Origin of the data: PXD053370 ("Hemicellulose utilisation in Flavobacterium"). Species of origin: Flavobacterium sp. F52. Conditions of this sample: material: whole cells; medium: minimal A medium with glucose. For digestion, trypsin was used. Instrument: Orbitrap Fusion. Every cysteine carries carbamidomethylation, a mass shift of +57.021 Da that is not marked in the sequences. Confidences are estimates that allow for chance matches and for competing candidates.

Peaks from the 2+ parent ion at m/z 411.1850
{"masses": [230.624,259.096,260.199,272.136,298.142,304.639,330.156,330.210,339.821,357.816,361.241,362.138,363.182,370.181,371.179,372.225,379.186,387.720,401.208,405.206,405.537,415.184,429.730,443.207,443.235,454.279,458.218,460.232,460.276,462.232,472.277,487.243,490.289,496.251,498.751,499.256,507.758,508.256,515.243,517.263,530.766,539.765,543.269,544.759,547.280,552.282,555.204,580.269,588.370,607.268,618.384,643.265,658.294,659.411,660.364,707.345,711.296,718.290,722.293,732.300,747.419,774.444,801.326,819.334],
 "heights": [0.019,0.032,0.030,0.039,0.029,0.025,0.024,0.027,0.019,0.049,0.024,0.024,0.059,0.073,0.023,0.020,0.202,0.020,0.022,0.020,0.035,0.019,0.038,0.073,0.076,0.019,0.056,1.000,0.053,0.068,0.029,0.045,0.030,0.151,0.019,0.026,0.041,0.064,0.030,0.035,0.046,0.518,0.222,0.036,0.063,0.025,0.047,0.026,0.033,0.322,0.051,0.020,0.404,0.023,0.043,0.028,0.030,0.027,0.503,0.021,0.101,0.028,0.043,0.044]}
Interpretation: VDM(+15.99)PGMR
P(correct): 99%
Chemical formula: C32H56N10O11S2
Theoretical neutral mass: 820.3571 Da
Bonds covered: 4 of 6
Observed mass: 820.355 Da
Residues the ladder does not order: G5-R7
Explained peaks: 230.62 = y4^2+; 298.14 = b3-CH4SO; 362.14 = b3; 363.18 = y3; 379.19 = precursor-CH4SO^2+; 443.21 = y4-NH3; 460.23 = y4; 543.27 = y5-CH4SO; 607.27 = y5; 658.29 = y6-CH4SO; 722.29 = y6